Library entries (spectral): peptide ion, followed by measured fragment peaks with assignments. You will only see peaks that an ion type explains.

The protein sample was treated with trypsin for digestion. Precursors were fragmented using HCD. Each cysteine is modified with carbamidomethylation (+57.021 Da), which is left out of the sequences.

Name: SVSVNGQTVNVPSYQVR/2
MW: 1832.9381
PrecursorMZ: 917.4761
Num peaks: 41
159.113 8 a2
175.119 4 y1
187.107 9 b2
256.129 11 b3-H2O
274.139 6 b3
274.187 2 y2
292.129 2 internal YQ
300.130 3 internal NGQ
301.150 4 internal SVN
355.197 6 b4-H2O
401.177 1 internal NGQT
402.245 4 y3
526.262 1 b6-H2O
544.273 2 b6
565.309 2 y4
652.341 5 y5
654.319 2 b7-H2O
732.368 3 y6-NH3
749.394 100 y6
755.368 3 b8-H2O
756.356 2 b8-NH3
773.378 1 b8
848.462 17 y7
854.436 2 b9-H2O
945.478 2 y8-NH3
962.504 45 y8
986.487 2 b10
1061.572 22 y9
1067.547 2 b11-H2O
1068.535 3 b11-NH3
1085.558 6 b11
1145.600 2 y10-NH3
1162.620 37 y10
1273.653 2 y11-NH3
1290.678 8 y11
1330.673 2 y12-NH3
1347.699 22 y12
1444.716 4 y13-NH3
1461.741 24 y13
1560.806 2 y14
1647.843 2 y15
ID confidence: 99%